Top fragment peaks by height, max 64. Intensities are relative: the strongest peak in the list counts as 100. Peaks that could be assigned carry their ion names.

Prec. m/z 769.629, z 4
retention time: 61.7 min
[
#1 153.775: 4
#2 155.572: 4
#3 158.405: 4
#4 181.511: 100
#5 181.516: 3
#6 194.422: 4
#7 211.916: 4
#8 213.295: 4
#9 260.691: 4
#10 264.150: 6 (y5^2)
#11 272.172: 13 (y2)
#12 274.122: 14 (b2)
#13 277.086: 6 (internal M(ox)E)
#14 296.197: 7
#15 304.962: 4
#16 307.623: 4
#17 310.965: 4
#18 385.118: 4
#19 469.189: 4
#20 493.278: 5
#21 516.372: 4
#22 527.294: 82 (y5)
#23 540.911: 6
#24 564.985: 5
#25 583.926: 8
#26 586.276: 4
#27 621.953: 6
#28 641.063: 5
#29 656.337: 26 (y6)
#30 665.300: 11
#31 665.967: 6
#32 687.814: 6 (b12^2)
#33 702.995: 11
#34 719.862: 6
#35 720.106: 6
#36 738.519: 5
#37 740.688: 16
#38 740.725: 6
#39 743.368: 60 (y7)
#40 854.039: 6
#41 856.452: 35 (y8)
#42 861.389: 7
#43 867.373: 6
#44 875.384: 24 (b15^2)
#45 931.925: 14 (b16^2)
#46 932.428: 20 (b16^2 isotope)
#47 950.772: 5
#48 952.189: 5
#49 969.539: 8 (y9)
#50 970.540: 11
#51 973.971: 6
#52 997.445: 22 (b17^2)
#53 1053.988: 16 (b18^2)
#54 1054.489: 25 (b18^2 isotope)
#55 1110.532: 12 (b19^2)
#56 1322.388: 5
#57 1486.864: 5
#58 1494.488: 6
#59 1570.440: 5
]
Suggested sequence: LC(cam)LGGNKLC(cam)NEDVM(ox)ELMLLLSEPSAPR (good, 85%); alternatively none of these (speculative, 15%)
PTMs: carbamidomethylation on C2, carbamidomethylation on C9 and oxidation on M14
Chemical formula: C129H219N35O43S4
Protein match: Uncharacterized protein (CHLRE_10g439750v5, A0A2K3DAE9)
Measured neutral mass: 3074.487 Da
Stretches of unproven order: L1-C2, L3-D12, V13-E15, P23-A25, P26-R27

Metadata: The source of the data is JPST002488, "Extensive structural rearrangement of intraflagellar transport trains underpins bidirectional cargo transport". The sample was obtained from Chlamydomonas reinhardtii. Recorded for this sample: strain: CC-4422 (dhc1b-3, mt+); genotype: dhc1b-3 temperature-sensitive dynein-2 heavy chain mutant; material: cilia; treatment: 34 °C for 10 hours, in situ DSSO cross-linking; medium: Tris-acetate-phosphate (TAP); extract: DSSO cross-linked peptides, size exclusion chromatography fraction; fraction: SEC A4. Cleavage enzyme: trypsin. Instrument used: Orbitrap Eclipse.